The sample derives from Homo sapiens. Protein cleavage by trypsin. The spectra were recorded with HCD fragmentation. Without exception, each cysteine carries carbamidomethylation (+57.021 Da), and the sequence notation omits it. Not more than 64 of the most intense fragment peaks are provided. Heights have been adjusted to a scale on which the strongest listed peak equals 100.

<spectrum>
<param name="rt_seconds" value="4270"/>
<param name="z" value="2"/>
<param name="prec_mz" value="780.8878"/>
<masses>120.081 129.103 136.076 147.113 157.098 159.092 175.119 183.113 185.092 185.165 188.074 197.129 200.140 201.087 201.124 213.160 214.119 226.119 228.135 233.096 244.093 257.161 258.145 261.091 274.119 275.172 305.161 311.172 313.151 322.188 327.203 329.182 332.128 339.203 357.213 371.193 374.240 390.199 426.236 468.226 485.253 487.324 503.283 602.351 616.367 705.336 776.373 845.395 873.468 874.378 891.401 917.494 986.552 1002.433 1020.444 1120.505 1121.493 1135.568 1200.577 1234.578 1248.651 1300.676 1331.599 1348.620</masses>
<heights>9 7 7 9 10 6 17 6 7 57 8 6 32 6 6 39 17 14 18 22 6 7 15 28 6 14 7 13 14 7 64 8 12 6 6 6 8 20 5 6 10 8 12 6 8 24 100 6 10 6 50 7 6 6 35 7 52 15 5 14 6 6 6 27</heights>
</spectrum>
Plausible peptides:
1. IVNLTEN(deam)AGYYFR (confidence 99%)
Molecular formula: C72H105N17O22; Error: -0.6 ppm; Explained intensity: 64%; Backbone bonds with an ion: 10 of 12; Protein: Titin (TTN, Q8WZ42); Observed mass: 1559.761 Da
Peak labels: 120.081 -> imm. F; 136.076 -> imm. Y; 175.119 -> y1; 185.165 -> a2; 200.140 -> int(NL-CO); 213.160 -> b2; 214.119 -> int(VN); 228.135 -> int(NL); 244.093 -> int(N(deam)AG); 305.161 -> y2-NH3; 311.172 -> int(NLT-H2O); 322.188 -> y2; 327.203 -> b3; 329.182 -> int(NLT); 468.226 -> y3-NH3; 485.253 -> y3; 705.336 -> y5; 776.373 -> y6; 874.378 -> y7-NH3; 891.401 -> y7; 1002.433 -> y8-H2O; 1020.444 -> y8; 1121.493 -> y9; 1234.578 -> y10; 1331.599 -> y11-NH3; 1348.620 -> y11